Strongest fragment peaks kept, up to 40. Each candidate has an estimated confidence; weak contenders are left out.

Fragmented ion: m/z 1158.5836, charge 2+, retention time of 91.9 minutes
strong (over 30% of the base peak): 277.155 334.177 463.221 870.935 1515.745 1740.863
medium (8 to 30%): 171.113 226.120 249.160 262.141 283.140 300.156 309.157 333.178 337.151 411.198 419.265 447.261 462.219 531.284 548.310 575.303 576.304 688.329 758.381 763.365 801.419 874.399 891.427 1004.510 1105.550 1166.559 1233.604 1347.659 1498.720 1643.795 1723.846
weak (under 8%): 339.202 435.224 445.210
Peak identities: 171.113 = int GI; 226.120 = int PGA; 249.160 = a2; 262.141 = y2; 277.155 = b2; 283.140 = int PAN; 300.156 = int GIE; 333.178 = y3; 334.177 = b3; 411.198 = int PANQ; 419.265 = a4; 445.210 = int MIEA; 447.261 = b4; 462.219 = y4; 463.221 = int YGIE; 548.310 = a5; 575.303 = y5; 576.304 = b5; 688.329 = y6-H2O; 758.381 = y14++; 763.365 = y7; 801.419 = b8; 870.935 = y17++; 874.399 = y8-NH3; 891.427 = y8; 1004.510 = y9; 1105.550 = y10; 1233.604 = y11; 1347.659 = y12; 1498.720 = y14-NH3; 1515.745 = y14; 1643.795 = y16; 1723.846 = b17-H2O; 1740.863 = y17
Putative peptide: IYGIEPGAPANQTIQGMIEADK
Conf.: almost certain, 99%
Mods: none
Chemical formula: C101H162N26O34S
Monoisotopic mass: 2315.1467 Da
Error: +2.5 ppm
Share of listed intensity explained: 94%
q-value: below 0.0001
Species: Paracoccus denitrificans
Measured neutral mass: 2315.153 Da
Order taken from the database: I1-Y2, G7-A8, P9-A10, G16-M17, D21-K22

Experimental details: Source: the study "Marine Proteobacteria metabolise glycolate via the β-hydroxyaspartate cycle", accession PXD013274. The sample was obtained from Paracoccus denitrificans PD1222. The sample: strain: PD1222; material: cells; time: mid-exponential phase; extract: SDS lysate, tryptic peptides (SP3). Digestion enzyme: trypsin. Analysis was carried out on Q Exactive.